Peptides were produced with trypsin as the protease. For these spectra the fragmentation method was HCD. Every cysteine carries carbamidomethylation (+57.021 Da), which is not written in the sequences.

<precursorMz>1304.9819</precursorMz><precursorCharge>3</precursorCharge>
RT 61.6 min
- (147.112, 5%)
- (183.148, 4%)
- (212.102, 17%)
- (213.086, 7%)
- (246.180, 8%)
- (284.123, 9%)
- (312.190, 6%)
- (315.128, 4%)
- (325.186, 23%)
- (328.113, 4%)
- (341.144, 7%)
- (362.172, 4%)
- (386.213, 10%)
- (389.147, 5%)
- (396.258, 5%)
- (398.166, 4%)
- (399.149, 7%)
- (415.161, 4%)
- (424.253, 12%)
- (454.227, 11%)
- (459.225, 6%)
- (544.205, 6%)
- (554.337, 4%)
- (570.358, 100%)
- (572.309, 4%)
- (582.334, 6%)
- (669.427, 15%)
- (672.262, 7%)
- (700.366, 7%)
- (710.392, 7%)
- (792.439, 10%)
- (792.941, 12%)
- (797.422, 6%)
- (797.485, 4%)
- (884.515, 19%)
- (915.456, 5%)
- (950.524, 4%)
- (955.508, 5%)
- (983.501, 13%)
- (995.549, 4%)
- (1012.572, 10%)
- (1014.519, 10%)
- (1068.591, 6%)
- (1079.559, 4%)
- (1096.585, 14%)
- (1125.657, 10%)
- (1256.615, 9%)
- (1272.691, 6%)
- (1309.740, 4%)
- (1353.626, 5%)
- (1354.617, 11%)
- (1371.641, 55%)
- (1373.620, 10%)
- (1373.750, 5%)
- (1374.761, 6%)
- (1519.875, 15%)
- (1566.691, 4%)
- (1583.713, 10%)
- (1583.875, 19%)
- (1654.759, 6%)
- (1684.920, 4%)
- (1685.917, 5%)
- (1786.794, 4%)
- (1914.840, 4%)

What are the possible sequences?
QTRPVQSWLCDPDAMEQGETPLTM[+15.9949]LQSQVPNIVK, probability 90%

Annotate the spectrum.
147.112 is y1, 246.180 is y2, 570.358 is y5, 669.427 is y6, 797.485 is y7, 884.515 is y8, 1012.572 is y9, 1125.657 is y10, 1272.691 is y11, 1373.750 is y12, 1583.875 is y14, 792.439 is y14^2+, 1684.920 is y15, 386.213 is b3, 582.334 is b5, 710.392 is b6, 797.422 is b7, 983.501 is b8, 1096.585 is b9, 1256.615 is b10, 1371.641 is b11, 1583.713 is b13, 1654.759 is b14, 1914.840 is b16, 995.549 is y9-NH3, 1309.740 is y12-CH4SO, 1519.875 is y14-CH4SO, 212.102 is b2-H2O, 213.086 is b2-NH3, 1079.559 is b9-NH3, 1353.626 is b11-H2O, 1354.617 is b11-NH3, 1566.691 is b13-NH3, 554.337 is a5, 955.508 is a8, 1068.591 is a9, 284.123 is internal-PDA, 312.190 is internal-TPL, 315.128 is internal-EQG, 325.186 is internal-PVQ, 328.113 is internal-DPD, 362.172 is internal-LTM[+15.9949], 389.147 is internal-LCD, 399.149 is internal-DPDA, 415.161 is internal-PDAM, 424.253 is internal-VPNI, 459.225 is internal-PLTM[+15.9949], 544.205 is internal-PDAME, 572.309 is internal-PLTM[+15.9949]L, 672.262 is internal-PDAMEQ, 700.366 is internal-PLTM[+15.9949]LQ, 792.941 is y14^2+ 13C, 1374.761 is y12 13C, 1685.917 is y15 13C

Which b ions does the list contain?
b3, b5, b6, b7, b8, b9, b10, b11, b13, b14 and b16.

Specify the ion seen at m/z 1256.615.
At m/z 1256.615: b10, corresponding to the first 10 residues (QTRPVQSWLC), charge 1+.